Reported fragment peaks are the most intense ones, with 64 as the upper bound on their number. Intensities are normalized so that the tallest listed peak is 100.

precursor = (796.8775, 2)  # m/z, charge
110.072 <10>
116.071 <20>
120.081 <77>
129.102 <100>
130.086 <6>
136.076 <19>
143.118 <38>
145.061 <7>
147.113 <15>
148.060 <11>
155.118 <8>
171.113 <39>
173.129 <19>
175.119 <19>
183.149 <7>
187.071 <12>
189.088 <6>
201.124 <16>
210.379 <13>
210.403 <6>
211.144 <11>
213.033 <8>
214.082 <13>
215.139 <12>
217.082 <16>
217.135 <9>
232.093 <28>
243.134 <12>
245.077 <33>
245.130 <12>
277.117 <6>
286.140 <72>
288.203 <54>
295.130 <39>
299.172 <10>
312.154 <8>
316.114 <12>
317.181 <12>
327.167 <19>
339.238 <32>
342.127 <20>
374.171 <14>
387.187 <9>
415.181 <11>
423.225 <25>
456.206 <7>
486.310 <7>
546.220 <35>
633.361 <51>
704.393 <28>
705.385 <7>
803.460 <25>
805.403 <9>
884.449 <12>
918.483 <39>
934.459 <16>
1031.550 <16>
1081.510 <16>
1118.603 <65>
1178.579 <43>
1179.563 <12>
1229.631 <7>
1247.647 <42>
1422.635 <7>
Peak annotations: F immonium at 120.081; a2 at 143.118; y1 at 148.060; b2 at 171.113; y2-H2O at 277.117; b3 at 286.140; y2 at 295.130; internal ADE at 316.114; internal PLK at 339.238; internal DEP at 342.127; internal EPF at 374.171; a4 at 387.187; b4 at 415.181; y3 at 423.225; internal PLKF at 486.310; internal PFEGD at 546.220; y5 at 633.361; y7 at 805.403; y8 at 934.459; y9 at 1081.510; y10 at 1178.579; y12 at 1422.635
Proposed sequence: VADEPFEGDPLKFE
Est. probability: 99%
PTMs: none
Precursor mass error: -0.1 ppm
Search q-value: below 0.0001
Residues the ladder does not order: V1-A2, G8-D9, P10-L11

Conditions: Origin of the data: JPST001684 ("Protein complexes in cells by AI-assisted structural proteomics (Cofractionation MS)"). The analysed material came from Bacillus subtilis subsp. subtilis str. 168. Digested with trypsin. Instrument used: Q Exactive.